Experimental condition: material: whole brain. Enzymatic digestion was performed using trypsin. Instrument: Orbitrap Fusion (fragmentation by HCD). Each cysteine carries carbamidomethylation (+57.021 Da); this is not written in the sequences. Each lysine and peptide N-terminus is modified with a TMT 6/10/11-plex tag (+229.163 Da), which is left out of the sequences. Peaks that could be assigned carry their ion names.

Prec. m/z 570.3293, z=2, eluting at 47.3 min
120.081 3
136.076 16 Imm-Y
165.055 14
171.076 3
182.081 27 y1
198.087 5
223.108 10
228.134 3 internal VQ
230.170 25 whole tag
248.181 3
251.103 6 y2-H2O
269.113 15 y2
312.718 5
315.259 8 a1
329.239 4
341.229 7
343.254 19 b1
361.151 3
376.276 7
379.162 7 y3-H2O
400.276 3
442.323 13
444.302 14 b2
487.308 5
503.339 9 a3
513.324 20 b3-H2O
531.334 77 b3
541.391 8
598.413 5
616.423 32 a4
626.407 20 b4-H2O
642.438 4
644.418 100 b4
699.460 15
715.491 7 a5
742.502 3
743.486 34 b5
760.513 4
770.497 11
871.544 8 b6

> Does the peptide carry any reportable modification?
No, none to report.

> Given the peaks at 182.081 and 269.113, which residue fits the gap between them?
Measured gap 87.032 versus residue mass 87.032: a match to serine (S).

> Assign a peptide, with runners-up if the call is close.
- LTSLVQSY	99%

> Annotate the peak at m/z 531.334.
The peak at m/z 531.334 belongs to b3, i.e. the first 3 residues (LTS), charge 1+.

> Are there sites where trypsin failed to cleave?
None.

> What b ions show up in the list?
b1, b2, b3, b4, b5 and b6.